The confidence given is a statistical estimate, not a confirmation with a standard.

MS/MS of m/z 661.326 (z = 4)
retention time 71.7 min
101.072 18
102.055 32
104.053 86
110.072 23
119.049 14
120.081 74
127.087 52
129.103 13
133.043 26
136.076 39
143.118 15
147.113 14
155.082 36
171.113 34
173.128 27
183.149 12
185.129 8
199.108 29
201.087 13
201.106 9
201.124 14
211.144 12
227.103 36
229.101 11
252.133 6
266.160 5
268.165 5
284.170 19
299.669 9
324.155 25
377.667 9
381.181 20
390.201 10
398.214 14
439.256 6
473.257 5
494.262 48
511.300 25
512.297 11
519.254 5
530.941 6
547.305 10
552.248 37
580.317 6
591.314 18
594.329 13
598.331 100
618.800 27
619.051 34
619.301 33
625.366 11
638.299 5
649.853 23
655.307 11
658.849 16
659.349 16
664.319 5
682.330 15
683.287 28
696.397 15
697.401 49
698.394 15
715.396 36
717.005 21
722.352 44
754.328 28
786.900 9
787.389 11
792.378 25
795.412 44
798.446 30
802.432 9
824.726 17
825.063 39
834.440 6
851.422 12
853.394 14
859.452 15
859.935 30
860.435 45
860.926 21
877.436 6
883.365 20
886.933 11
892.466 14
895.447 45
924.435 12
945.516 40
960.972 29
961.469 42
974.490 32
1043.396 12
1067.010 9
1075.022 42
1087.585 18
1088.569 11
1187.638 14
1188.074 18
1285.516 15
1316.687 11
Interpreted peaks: 625.366 [y5], 715.396 [y12(2+)], 795.412 [y13(2+)], 859.935 [y14(2+)], 895.447 [y15(2+)], 960.972 [y16(2+)], 1075.022 [y18(2+)], 1188.074 [y20(2+)], 824.726 [y21(3+)], 618.800 [y21(4+)], 171.113 [b2], 268.165 [b3], 494.262 [b5], 591.314 [b6], 722.352 [b7], 853.394 [b8], 924.435 [b9], 792.378 [b14(2+)], 649.853 [y11-H2O(2+)], 786.900 [y13-NH3(2+)], 851.422 [y14-NH3(2+)], 886.933 [y15-NH3(2+)], 143.118 [a2], 252.133 [GPP internal], 324.155 [PPE internal], 552.248 [PPEPM internal], 683.287 [PPEPMM internal], 102.055 [immonium E], 104.053 [immonium M], 110.072 [immonium H], 120.081 [immonium F], 133.043 [immonium C(cam)], 619.051 [y21(4+) M+1], 619.301 [y21(4+) M+2], 825.063 [y21(3+) M+1], 860.435 [y14(2+) M+1], 961.469 [y16(2+) M+1]
Best match: LGPPEPMMAEC(cam)LEKFTVSLN(deam)HKL
Match confidence: 0.90
Explained intensity: 50%
Stretches of unproven order: L1-G2, P4-E5, L12-K14, F15-S18, L19-L23

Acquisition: This sample is of Homo sapiens origin. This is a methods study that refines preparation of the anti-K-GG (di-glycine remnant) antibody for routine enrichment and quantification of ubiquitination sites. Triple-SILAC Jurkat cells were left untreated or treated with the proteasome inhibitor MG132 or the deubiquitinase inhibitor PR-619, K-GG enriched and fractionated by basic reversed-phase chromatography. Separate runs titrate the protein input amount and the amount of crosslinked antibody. Sample conditions: strain: Jurkat; extract: K-GG peptide immunoprecipitation; method: SILAC triple labelling (light/medium/heavy), basic reversed-phase fractionation; fraction: basic reversed-phase fraction 1. Spectra were acquired by HCD fragmentation.